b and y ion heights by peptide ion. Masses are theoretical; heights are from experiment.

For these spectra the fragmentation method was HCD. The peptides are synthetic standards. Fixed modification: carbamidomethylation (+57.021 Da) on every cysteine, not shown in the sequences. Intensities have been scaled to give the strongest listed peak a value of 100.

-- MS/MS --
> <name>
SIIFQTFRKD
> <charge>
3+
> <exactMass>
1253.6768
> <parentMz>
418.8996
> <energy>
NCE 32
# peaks
- MZ=201.123|INT=19.8 b2
- MZ=262.140|INT=4.8 y2
- MZ=333.682|INT=1.5 y5++
- MZ=397.711|INT=8.0 y6++
- MZ=418.241|INT=8.9 y3
- MZ=471.246|INT=34.1 y7++
- MZ=527.788|INT=14.8 y8++
- MZ=565.309|INT=25.6 y4
- MZ=666.357|INT=100.0 y5
- MZ=794.416|INT=90.6 y6
- MZ=941.484|INT=47.8 y7

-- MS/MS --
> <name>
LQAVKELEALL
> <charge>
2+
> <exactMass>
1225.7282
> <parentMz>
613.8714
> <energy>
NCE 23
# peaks
- MZ=132.102|INT=16.7 y1
- MZ=242.150|INT=55.4 b2
- MZ=245.186|INT=41.5 y2
- MZ=313.187|INT=16.6 b3
- MZ=316.223|INT=7.6 y3
- MZ=391.742|INT=0.4 b7++
- MZ=412.255|INT=17.3 b4
- MZ=456.263|INT=9.9 b8++
- MZ=491.782|INT=100.0 b9++
- MZ=548.324|INT=65.3 b10++
- MZ=557.329|INT=4.6 y10++
- MZ=558.350|INT=1.0 y5
- MZ=669.393|INT=2.4 b6
- MZ=687.392|INT=1.0 y6
- MZ=815.487|INT=7.9 y7
- MZ=911.520|INT=15.8 b8
- MZ=914.556|INT=9.0 y8
- MZ=982.557|INT=99.3 b9
- MZ=985.593|INT=41.4 y9
- MZ=1095.641|INT=20.4 b10
- MZ=1113.651|INT=1.0 y10

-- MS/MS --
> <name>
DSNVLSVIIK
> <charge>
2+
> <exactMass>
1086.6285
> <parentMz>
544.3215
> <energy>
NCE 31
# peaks
- MZ=147.113|INT=15.0 y1
- MZ=203.066|INT=13.0 b2
- MZ=260.197|INT=18.5 y2
- MZ=317.109|INT=31.0 b3
- MZ=336.736|INT=0.3 y6++
- MZ=373.281|INT=12.4 y3
- MZ=386.271|INT=0.9 y7++
- MZ=416.178|INT=14.7 b4
- MZ=472.349|INT=7.0 y4
- MZ=529.262|INT=1.9 b5
- MZ=559.381|INT=48.9 y5
- MZ=616.294|INT=0.8 b6
- MZ=672.465|INT=100.0 y6
- MZ=771.534|INT=23.2 y7
- MZ=885.577|INT=14.4 y8
- MZ=972.609|INT=0.3 y9

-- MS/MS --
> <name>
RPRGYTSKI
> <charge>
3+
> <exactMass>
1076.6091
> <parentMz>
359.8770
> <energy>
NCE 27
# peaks
- MZ=132.102|INT=27.6 y1
- MZ=205.635|INT=3.0 b3++
- MZ=234.146|INT=2.4 b4++
- MZ=260.197|INT=4.6 y2
- MZ=366.201|INT=7.7 b6++
- MZ=409.717|INT=34.1 b7++
- MZ=473.764|INT=100.0 b8++
- MZ=731.395|INT=2.7 b6

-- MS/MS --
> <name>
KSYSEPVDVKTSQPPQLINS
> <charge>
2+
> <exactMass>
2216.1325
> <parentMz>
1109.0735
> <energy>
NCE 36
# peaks
- MZ=216.134|INT=3.0 b2
- MZ=220.093|INT=4.7 y2
- MZ=333.177|INT=2.5 y3
- MZ=379.198|INT=6.1 b3
- MZ=466.230|INT=4.8 b4
- MZ=595.272|INT=29.9 b5
- MZ=671.372|INT=8.1 y6
- MZ=692.325|INT=2.8 b6
- MZ=768.425|INT=100.0 y7
- MZ=773.891|INT=2.9 b14++
- MZ=791.393|INT=8.8 b7
- MZ=822.417|INT=3.3 b15++
- MZ=886.447|INT=10.7 b16++
- MZ=906.420|INT=15.6 b8
- MZ=942.989|INT=17.0 b17++
- MZ=999.531|INT=9.2 b18++
- MZ=1005.489|INT=13.0 b9
- MZ=1056.552|INT=5.0 b19++
- MZ=1133.584|INT=3.8 b10
- MZ=1311.727|INT=5.2 y12
- MZ=1449.722|INT=7.2 b13